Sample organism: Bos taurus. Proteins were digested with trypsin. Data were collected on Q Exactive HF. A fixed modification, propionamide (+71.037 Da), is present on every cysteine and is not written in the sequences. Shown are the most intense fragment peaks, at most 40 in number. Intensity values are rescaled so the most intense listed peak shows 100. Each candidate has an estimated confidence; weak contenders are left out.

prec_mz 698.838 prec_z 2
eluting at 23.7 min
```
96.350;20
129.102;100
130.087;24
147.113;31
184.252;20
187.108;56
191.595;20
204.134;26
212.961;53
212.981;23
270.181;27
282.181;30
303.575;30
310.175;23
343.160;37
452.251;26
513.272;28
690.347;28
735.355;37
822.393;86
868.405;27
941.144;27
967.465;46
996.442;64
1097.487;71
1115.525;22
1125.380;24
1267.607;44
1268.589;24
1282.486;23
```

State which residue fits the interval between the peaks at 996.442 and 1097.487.
The gap comes to 101.045. The residue that fits is threonine (T), residue mass 101.048.

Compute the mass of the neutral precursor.
1395.661 Da, obtained as 2 × (m/z − 1.00728).

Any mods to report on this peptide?
None.

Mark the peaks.
y1+ +K 147.11, y2+ +G 204.13, y8+ 735.36, y9+ +S 822.39, y10+ +C 996.44, y11+ +T 1097.49, b2+ +VS 187.11, y1-H2O+ 129.10, y1-NH3+ 130.09, b3-H2O+ 282.18

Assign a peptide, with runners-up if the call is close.
VSITCSGSSSNVGK, probability 0.99

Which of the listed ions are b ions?
b2.

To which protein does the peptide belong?
Ig lamda chain variable region (A0A6B9SEE4), residues 20 to 33.

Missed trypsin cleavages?
Count: 0.